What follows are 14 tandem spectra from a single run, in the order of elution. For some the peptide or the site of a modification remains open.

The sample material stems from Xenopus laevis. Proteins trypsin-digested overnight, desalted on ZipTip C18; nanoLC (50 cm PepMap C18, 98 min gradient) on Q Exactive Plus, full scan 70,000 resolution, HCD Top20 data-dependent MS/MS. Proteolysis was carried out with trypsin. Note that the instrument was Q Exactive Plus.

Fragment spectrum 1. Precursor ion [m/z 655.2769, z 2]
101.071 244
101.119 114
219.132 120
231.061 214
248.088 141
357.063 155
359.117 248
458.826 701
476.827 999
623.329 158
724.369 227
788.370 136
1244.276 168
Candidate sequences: {"DDQYTLDHM[Oxidation]R": "90%"}
Intensity explained: 34%; Measured neutral mass: 1308.539 Da
Fragment annotation:
- 788.370: y6
- 231.061: b2 +DD
- 359.117: b3 +Q
- 623.329: y5-CH4SO
- 724.369: y6-CH4SO
- 101.071: imm Q

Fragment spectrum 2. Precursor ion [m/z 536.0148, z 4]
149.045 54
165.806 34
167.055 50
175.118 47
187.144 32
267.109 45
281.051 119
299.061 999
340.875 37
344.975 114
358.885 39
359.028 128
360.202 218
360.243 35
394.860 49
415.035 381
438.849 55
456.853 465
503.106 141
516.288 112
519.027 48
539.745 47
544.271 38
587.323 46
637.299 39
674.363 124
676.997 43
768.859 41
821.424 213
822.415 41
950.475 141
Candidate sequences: {"LTGQHETSSIHEFSAGVANR": "90%"}
Intensity explained: 25%; Measured neutral mass: 2140.030 Da
Fragment annotation:
- 175.118: y1 +R
- 360.202: y3 +AN
- 516.288: y5 +GV
- 587.323: y6 +A
- 674.363: y7 +S
- 821.424: y8 +F
- 950.475: y9 +E
- 544.271: y10(2+) +H
- 768.859: b14-H2O(2+)
- 187.144: a2

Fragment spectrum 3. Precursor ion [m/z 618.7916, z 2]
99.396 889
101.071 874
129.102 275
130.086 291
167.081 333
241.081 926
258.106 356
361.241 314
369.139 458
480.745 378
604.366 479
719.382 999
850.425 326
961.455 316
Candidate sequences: {"EEQMDGSVTLK": "90%"}
Intensity explained: 83%; Measured neutral mass: 1235.569 Da
Fragment annotation:
- 361.241: y3 +TLK
- 604.366: y6 +GSV
- 719.382: y7 +D
- 850.425: y8 +M
- 129.102: y1-H2O
- 130.086: y1-NH3
- 961.455: y9-NH3
- 480.745: y9-H2O(2+)
- 241.081: b2-H2O
- 369.139: b3-H2O
- 258.106: internal-EQ
- 101.071: imm Q

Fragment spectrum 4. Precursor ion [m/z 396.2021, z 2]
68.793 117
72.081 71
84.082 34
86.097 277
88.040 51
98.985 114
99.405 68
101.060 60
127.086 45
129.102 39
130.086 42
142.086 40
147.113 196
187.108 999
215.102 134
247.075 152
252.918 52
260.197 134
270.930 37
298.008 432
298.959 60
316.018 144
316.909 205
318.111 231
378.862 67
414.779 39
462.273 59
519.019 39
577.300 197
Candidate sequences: {"DVDMALK": "90%"}
Intensity explained: 63%; Measured neutral mass: 790.390 Da
Fragment annotation:
- 147.113: y1 +K
- 260.197: y2 +L
- 462.273: y4 +MA
- 577.300: y5 +D
- 215.102: b2 +DV
- 129.102: y1-H2O
- 130.086: y1-NH3
- 88.040: a1
- 187.108: a2
- 247.075: internal-DM
- 318.111: internal-DMA
- 72.081: imm V
- 84.082: imm K-NH3
- 86.097: imm L/I

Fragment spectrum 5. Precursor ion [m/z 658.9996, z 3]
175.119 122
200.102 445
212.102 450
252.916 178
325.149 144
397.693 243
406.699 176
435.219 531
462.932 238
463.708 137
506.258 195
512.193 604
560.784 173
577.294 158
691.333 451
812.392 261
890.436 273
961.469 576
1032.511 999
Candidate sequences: {"QAAASATQTIAAAQNAASSNK": "90%"}
Intensity explained: 63%; Measured neutral mass: 1973.977 Da
Fragment annotation:
- 435.219: y4
- 506.258: y5 +A
- 577.294: y6 +A
- 691.333: y7 +N
- 890.436: y9 +AQ
- 961.469: y10 +A
- 1032.511: y11 +A
- 200.102: b2 +QA
- 325.149: b4-NH3
- 812.392: b9-H2O

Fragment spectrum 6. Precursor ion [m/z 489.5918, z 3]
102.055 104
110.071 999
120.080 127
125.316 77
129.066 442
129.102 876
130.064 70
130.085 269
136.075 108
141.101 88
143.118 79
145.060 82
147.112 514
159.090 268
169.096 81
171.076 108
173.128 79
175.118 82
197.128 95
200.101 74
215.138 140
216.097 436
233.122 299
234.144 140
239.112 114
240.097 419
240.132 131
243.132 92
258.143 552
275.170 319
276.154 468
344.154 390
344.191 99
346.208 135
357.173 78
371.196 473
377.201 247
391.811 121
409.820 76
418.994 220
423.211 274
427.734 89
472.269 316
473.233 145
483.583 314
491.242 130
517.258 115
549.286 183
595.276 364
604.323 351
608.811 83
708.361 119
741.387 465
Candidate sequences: {"QQLENIHLEQSK": "99%"}
Intensity explained: 57%; Measured neutral mass: 1465.754 Da
Fragment annotation:
- 147.112: y1 +K
- 234.144: y2 +S
- 491.242: y4 +EQ
- 604.323: y5 +L
- 741.387: y6 +H
- 371.196: y6(2+)
- 427.734: y7(2+) +I
- 549.286: y9(2+) +EN
- 129.102: y1-H2O
- 130.085: y1-NH3
- 344.191: y3-H2O
- 473.233: y4-H2O
- 239.112: b2-H2O
- 240.097: b2-NH3
- 595.276: b5-H2O
- 708.361: b6-H2O
- 423.211: b7-H2O(2+)
- 483.583: prec-H2O(3+)
- 215.138: internal-LE-CO
- 216.097: internal-QS
- 243.132: internal-LE
- 357.173: internal-LEN
- 102.055: imm E
- 110.071: imm H

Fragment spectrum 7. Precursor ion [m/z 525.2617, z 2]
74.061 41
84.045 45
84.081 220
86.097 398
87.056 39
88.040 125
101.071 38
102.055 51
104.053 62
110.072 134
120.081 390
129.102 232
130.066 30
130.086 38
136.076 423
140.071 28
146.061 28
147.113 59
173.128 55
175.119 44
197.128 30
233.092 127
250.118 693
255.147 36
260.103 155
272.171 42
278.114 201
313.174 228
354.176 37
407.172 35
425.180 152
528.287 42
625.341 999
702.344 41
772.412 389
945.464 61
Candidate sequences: {"NYFPQQPR": "99%"}
Intensity explained: 69%; Measured neutral mass: 1048.509 Da
Fragment annotation:
- 175.119: y1 +R
- 272.171: y2 +P
- 528.287: y4 +QQ
- 625.341: y5 +P
- 313.174: y5(2+)
- 772.412: y6 +F
- 278.114: b2 +NY
- 425.180: b3 +F
- 255.147: y2-NH3
- 260.103: b2-H2O
- 407.172: b3-H2O
- 87.056: a1
- 250.118: a2
- 354.176: internal-PQQ
- 84.045: imm Q-NH3
- 101.071: imm Q
- 120.081: imm F
- 136.076: imm Y

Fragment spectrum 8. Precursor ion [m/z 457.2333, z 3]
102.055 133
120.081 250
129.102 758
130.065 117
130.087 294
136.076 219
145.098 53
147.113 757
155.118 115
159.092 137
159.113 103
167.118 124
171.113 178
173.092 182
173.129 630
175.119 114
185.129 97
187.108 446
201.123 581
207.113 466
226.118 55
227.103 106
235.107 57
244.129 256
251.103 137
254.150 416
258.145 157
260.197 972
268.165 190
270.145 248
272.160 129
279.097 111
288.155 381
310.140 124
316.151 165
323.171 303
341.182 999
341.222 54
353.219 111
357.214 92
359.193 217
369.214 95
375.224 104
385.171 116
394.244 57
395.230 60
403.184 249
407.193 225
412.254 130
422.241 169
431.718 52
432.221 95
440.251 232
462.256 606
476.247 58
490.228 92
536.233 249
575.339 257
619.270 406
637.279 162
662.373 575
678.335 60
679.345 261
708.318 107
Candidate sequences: {"KDYETASLSDIK": "99%"}
Intensity explained: 53%; Measured neutral mass: 1368.678 Da
Fragment annotation:
- 147.113: y1 +K
- 260.197: y2 +I
- 375.224: y3 +D
- 462.256: y4 +S
- 575.339: y5 +L
- 662.373: y6 +S
- 244.129: b2 +KD
- 407.193: b3 +Y
- 536.233: b4 +E
- 637.279: b5 +T
- 708.318: b6 +A
- 129.102: y1-H2O
- 130.087: y1-NH3
- 357.214: y3-H2O
- 226.118: b2-H2O
- 227.103: b2-NH3
- 619.270: b5-H2O
- 310.140: b5-H2O(2+)
- 254.150: internal-ASL-H2O
- 270.145: internal-SLS-H2O
- 272.160: internal-ASL
- 288.155: internal-SLS
- 316.151: internal-LSD
- 359.193: internal-ASLS
- 403.184: internal-SLSD
- 102.055: imm E
- 136.076: imm Y

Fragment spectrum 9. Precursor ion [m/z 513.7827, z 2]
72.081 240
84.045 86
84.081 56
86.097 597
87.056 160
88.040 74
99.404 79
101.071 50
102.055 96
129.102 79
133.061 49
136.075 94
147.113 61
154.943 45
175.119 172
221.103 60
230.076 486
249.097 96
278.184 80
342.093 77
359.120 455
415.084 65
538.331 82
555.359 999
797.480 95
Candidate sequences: {"NDEIPLGLR": "98%"}
Intensity explained: 78%; Measured neutral mass: 1025.551 Da
Fragment annotation:
- 175.119: y1 +R
- 555.359: y5
- 278.184: y5(2+)
- 797.480: y7 +EI
- 230.076: b2 +ND
- 359.120: b3 +E
- 538.331: y5-NH3
- 342.093: b3-NH3
- 87.056: a1
- 84.045: imm E-H2O
- 86.097: imm L/I
- 88.040: imm D
- 102.055: imm E

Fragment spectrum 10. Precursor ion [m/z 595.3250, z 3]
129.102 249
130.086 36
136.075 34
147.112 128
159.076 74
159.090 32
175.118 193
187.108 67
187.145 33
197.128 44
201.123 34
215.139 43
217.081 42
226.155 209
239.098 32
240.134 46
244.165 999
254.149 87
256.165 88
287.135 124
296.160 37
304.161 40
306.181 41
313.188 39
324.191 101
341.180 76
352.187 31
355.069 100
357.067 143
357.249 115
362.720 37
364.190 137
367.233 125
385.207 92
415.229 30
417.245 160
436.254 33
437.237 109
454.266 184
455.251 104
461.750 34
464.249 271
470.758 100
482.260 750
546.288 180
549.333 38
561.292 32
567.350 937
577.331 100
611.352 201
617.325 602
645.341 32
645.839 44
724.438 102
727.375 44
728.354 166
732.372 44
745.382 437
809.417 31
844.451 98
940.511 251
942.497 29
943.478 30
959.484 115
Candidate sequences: {"TGQKPVLTDVQAELER": "99%"}
Intensity explained: 35%; Measured neutral mass: 1782.953 Da
Fragment annotation:
- 175.118: y1 +R
- 304.161: y2 +E
- 417.245: y3 +L
- 546.288: y4 +E
- 617.325: y5 +A
- 745.382: y6 +Q
- 844.451: y7 +V
- 959.484: y8 +D
- 159.076: b2 +TG
- 287.135: b3 +Q
- 415.229: b4 +K
- 611.352: b6 +PV
- 306.181: b6(2+)
- 724.438: b7 +L
- 362.720: b7(2+)
- 940.511: b9 +TD
- 470.758: b9(2+)
- 727.375: y6-H2O
- 728.354: y6-NH3
- 364.190: y6-H2O(2+)
- 461.750: b9-H2O(2+)

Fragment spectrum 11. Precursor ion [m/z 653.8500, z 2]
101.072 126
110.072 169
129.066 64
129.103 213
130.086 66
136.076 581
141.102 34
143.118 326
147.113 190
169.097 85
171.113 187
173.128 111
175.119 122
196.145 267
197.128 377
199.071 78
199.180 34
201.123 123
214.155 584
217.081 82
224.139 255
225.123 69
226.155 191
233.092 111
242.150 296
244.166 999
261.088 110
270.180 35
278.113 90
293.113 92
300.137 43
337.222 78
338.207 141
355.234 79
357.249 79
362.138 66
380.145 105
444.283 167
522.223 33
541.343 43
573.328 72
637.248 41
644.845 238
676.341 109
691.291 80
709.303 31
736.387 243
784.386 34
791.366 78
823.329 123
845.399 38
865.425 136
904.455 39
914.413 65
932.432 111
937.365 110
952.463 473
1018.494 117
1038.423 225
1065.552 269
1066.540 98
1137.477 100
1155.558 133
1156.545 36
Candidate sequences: {"QLLSEYESLPK": "99%"}
Intensity explained: 64%; Measured neutral mass: 1305.685 Da
Fragment annotation:
- 147.113: y1 +K
- 244.166: y2 +P
- 357.249: y3 +L
- 444.283: y4 +S
- 573.328: y5 +E
- 736.387: y6 +Y
- 865.425: y7 +E
- 952.463: y8 +S
- 1065.552: y9 +L
- 242.150: b2 +QL
- 355.234: b3 +L
- 129.103: y1-H2O
- 130.086: y1-NH3
- 226.155: y2-H2O
- 224.139: b2-H2O
- 225.123: b2-NH3
- 337.222: b3-H2O
- 338.207: b3-NH3
- 845.399: b7-H2O
- 932.432: b8-H2O
- 101.072: a1
- 214.155: a2
- 644.845: prec-H2O(2+)
- 173.128: internal-LS-CO
- 199.071: internal-SE-H2O
- 201.123: internal-LS
- 217.081: internal-SE
- 293.113: internal-EY
- 362.138: internal-SEY-H2O
- 380.145: internal-SEY
- 136.076: imm Y

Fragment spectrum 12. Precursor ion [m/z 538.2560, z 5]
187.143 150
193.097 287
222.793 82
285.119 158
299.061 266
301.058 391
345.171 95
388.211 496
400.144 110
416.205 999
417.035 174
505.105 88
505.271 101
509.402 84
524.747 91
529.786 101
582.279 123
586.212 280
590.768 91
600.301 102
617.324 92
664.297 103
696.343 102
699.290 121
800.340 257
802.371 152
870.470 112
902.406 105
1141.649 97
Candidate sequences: {"RMGAPSNGLAEYLFDKHTLGEDHE": "99%"}
Intensity explained: 61%; Measured neutral mass: 2686.244 Da
Fragment annotation:
- 285.119: y2 +HE
- 400.144: y3 +D
- 586.212: y5 +GE
- 699.290: y6 +L
- 800.340: y7 +T
- 590.768: y10(2+) +DKH
- 664.297: y11(2+) +F
- 802.371: y13(2+) +YL
- 902.406: y15(2+) +AE
- 345.171: b3 +RMG
- 416.205: b4 +A
- 600.301: b6 +PS
- 524.747: y9-NH3(2+)
- 582.279: b6-H2O
- 388.211: a4

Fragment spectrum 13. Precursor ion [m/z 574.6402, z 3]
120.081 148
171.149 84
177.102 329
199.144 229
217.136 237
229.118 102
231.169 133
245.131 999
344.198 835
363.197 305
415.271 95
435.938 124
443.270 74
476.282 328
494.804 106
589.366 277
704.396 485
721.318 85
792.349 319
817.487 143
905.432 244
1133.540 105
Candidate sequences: {"GFGSDKEAILDLITSR": "90%"}
Intensity explained: 50%; Measured neutral mass: 1720.899 Da
Fragment annotation:
- 363.197: y3 +TSR
- 476.282: y4 +I
- 589.366: y5 +L
- 704.396: y6 +D
- 817.487: y7 +L
- 721.318: b7
- 792.349: b8 +A
- 905.432: b9 +I
- 1133.540: b11 +LD
- 177.102: a2
- 229.118: internal-LD
- 120.081: imm F

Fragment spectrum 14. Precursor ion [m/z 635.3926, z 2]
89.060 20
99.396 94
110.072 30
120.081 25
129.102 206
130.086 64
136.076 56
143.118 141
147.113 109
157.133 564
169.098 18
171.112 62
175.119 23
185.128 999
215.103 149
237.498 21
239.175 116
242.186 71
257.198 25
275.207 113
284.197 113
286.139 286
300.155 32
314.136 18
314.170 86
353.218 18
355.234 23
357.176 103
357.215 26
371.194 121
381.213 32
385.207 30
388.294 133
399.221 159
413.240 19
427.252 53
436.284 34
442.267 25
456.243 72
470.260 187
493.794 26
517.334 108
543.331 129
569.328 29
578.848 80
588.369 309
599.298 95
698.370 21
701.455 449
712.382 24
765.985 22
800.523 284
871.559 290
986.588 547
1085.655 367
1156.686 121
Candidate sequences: {"LAVADLDLIAKK": "40%", "LAVALDDLIAKK": "35%"}
These differ by one swap of neighbours.
Measured neutral mass: 1268.771 Da
Fragment annotation for the leading candidate:
- 147.113: y1 +K
- 275.207: y2 +K
- 800.523: y7
- 986.588: y9 +AD
- 493.794: y9(2+)
- 1085.655: y10 +V
- 543.331: y10(2+)
- 1156.686: y11 +A
- 578.848: y11(2+)
- 185.128: b2 +LA
- 284.197: b3 +V
- 355.234: b4 +A
- 470.260: b5 +D
- 698.370: b7 +LD
- 129.102: y1-H2O
- 130.086: y1-NH3
- 257.198: y2-H2O
- 157.133: a2
- 442.267: a5
- 143.118: internal-AV-CO
- 171.112: internal-AV
- 286.139: internal-VAD
- 300.155: internal-ADL
- 357.176: internal-AVAD
- 399.221: internal-VADL
- 413.240: internal-DLIA